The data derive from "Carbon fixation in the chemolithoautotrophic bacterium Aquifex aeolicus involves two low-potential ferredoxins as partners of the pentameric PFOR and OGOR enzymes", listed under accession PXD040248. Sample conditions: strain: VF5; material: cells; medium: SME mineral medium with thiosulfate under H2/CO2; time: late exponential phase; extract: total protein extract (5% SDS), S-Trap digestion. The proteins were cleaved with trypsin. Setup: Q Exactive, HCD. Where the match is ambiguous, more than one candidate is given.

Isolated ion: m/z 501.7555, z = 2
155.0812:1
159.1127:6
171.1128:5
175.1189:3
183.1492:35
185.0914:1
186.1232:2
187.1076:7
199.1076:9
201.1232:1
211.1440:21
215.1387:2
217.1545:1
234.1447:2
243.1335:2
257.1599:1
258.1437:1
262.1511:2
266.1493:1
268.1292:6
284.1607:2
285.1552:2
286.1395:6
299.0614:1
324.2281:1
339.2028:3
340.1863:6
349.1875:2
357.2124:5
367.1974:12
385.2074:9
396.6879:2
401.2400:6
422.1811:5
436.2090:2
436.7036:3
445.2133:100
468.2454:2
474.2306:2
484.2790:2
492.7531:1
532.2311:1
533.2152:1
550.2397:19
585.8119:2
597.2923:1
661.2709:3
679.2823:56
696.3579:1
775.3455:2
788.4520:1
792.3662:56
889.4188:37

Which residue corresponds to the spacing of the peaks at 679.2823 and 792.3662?
Gap of 113.0839 observed, consistent with residue mass 113.0841 for leucine or isoleucine (L/I).

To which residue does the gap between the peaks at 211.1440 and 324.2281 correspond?
The gap is 113.0841, which matches leucine or isoleucine (L/I), residue mass 113.0841.

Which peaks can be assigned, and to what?
| m/z | ion |
|---|---|
| 175.1189 | y(1) |
| 262.1511 | y(2) |
| 422.1811 | y(3) |
| 550.2397 | y(4) |
| 679.2823 | y(5) |
| 792.3662 | y(6) |
| 396.6879 | y(6)^2 |
| 889.4188 | y(7) |
| 445.2133 | y(7)^2 |
| 211.1440 | b(2) |
| 324.2281 | b(3) |
| 532.2311 | y(4)-18 |
| 533.2152 | y(4)-17 |
| 661.2709 | y(5)-18 |
| 775.3455 | y(6)-17 |
| 436.2090 | y(7)-18^2 |
| 436.7036 | y(7)-17^2 |
| 183.1492 | a(2) |
| 492.7531 | precursor-18^2 |
| 215.1387 | internal LE-28 |
| 243.1335 | internal LE |
| 340.1863 | internal PLE |
| 468.2454 | internal PLEQ |

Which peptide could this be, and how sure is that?
IPLEQC(+57.02)SR
ID confidence: very strong

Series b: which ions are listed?
b2 and b3.

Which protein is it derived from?
Glutamate synthase [NADPH] large chain (gltB, O67512), residues 1469 to 1476.

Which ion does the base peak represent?
m/z: 445.2133 | Ion: y(7)^2 | Description: the last 7 residues (PLEQCSR), charge 2+

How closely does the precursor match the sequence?
Theoretical m/z = 501.7555, thus error = 0.0 ppm.